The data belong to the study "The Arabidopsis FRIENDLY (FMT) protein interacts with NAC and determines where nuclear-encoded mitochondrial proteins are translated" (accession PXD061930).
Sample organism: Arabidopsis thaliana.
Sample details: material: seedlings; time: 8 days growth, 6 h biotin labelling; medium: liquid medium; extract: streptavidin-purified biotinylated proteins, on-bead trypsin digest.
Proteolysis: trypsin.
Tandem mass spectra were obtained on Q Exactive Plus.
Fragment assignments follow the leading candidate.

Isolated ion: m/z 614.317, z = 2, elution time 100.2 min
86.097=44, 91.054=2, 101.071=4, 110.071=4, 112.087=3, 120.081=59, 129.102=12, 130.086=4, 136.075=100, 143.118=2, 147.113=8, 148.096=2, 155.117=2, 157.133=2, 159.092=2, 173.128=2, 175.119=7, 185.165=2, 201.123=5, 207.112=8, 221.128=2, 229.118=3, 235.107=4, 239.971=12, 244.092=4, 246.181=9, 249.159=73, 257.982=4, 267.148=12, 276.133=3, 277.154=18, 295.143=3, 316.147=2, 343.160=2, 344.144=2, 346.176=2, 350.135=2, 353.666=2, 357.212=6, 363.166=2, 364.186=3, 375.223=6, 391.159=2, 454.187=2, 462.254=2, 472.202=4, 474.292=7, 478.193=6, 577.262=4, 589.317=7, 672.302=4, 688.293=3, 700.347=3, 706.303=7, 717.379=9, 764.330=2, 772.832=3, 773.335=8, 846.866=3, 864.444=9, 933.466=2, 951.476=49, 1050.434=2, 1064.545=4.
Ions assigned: 136.075 is imm(Y) | 249.159 is a2 | 120.081 is imm(F) | 951.476 is y8 | 86.097 is imm(L/I) | 277.154 is b2 | 129.102 is y1-H2O | 717.379 is y6 | 864.444 is y7 | 246.181 is y2 | 147.113 is y1 | 207.112 is int. SF-CO | 589.317 is y5 | 474.292 is y4 | 375.223 is y3 | 357.212 is y3-H2O | 478.193 is int. SFQD | 201.123 is int. LS | 244.092 is int. QD | 130.086 is y1-NH3 | 472.202 is int. QDVE | 235.107 is int. SF | 101.071 is imm(Q) | 700.347 is y6-NH3 | 229.118 is int. VE | 364.186 is b3 | 276.133 is int. FQ | 344.144 is int. DVE | 346.176 is b3-H2O | 363.166 is int. SFQ | 343.160 is int. QDV | 933.466 is y8-H2O | 173.128 is int. LS-CO | 391.159 is int. FQD
Interpretation: YLSFQDVEVK (0.99)
Mods: none
Elemental formula: C57H86N12O18
Explained intensity: 81%
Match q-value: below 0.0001
Precursor neutral mass: 1226.619 Da
Order taken from the database: Y1-L2